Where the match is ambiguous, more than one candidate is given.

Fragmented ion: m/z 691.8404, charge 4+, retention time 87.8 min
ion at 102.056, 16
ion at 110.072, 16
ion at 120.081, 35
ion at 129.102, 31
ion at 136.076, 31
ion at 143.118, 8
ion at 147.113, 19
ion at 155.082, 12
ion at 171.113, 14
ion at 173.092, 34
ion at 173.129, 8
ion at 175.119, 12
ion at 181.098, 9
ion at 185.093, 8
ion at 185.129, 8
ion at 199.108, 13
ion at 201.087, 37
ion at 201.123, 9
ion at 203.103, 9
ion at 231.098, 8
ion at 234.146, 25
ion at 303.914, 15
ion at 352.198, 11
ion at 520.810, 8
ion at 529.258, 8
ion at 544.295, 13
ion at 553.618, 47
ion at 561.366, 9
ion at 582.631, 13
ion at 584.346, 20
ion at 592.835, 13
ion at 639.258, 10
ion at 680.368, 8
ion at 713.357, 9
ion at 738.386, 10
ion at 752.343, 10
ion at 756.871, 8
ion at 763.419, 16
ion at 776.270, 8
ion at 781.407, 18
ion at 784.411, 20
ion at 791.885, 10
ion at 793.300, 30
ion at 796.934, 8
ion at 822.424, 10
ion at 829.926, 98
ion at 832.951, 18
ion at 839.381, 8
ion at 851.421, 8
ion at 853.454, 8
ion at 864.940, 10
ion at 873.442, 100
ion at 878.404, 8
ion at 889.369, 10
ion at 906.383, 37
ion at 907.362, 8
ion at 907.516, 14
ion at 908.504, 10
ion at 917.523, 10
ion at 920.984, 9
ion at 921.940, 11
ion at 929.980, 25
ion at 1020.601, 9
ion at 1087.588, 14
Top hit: AEEGYENLLSPSDM[Oxidation]AHIKSDTLISK (confidence 0.90)
PTMs: oxidation on M14
Molecular formula: C118H190N30O44S
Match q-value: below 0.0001
Protein: Alpha-2-macroglobulin receptor-associated protein (Lrpap1, P55302)
Organism: Mus musculus
Order not shown by the fragments: A1-E2, E3-N7, S12-D13, M14-K18, S19-D20, T21-I23
Annotated peaks:
y16++ 873.442
y15++ 829.926
y15+++ 553.618
b8 906.383
b2 201.087
a2 173.092
imm Y 136.076
y1-H2O 129.102
b7 793.300
y17++ 929.980
y2 234.146
y1 147.113
y14++ 781.407
imm H 110.072
y7 763.419
imm E 102.056
y16+++ 582.631
y17-H2O++ 920.984
internal-LS 201.123
y5 561.366
y12++ 680.368
internal-LS-CO 173.129
internal-SP 185.093
b7-NH3 776.270

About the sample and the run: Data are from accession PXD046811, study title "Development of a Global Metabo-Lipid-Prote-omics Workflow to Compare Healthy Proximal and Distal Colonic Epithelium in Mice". Material from Mus musculus was analysed. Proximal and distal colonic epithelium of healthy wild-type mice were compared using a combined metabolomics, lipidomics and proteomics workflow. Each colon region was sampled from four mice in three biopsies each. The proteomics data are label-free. Experimental condition: genotype: wild type; health: healthy. Digestion protease: trypsin. Instrument: Q Exactive HF-X, HCD.